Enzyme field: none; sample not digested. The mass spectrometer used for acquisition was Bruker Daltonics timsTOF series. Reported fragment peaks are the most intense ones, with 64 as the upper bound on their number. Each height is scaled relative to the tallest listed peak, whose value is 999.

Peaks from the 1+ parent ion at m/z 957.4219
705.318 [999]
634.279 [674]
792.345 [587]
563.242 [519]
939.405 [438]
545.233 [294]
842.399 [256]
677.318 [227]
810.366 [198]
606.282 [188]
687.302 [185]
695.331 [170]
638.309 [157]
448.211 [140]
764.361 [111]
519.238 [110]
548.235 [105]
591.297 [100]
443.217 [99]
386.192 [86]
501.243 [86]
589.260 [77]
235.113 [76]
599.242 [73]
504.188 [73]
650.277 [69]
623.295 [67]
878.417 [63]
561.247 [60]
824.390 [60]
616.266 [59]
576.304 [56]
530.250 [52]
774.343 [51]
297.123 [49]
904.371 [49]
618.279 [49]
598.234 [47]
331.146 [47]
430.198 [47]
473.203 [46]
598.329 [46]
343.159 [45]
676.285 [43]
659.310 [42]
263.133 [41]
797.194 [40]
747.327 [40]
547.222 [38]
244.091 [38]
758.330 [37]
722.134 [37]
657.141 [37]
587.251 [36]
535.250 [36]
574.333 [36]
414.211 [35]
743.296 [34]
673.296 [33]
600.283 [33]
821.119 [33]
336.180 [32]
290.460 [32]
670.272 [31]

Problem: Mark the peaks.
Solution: 448.211 b(4), 535.250 a(5), 545.233 b(5)-H2O, 563.242 b(5), 606.282 a(6), 616.266 b(6)-H2O, 634.279 b(6), 638.309 y(6), 677.318 y(7)-H2O, 687.302 b(7)-H2O, 695.331 y(7), 705.318 b(7), 764.361 a(8), 774.343 b(8)-H2O, 792.345 b(8), 824.390 y(8)-H2O, 842.399 y(8), 939.405 p-H2O

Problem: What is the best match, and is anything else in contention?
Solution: DFGKDAASF [0.99]

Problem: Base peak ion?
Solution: m/z 705.318: b(7), the first 7 residues (DFGKDAA), charge 1+.

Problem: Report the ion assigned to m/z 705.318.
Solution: Assignment for m/z 705.318: b(7), i.e. the first 7 residues (DFGKDAA), charge 1+.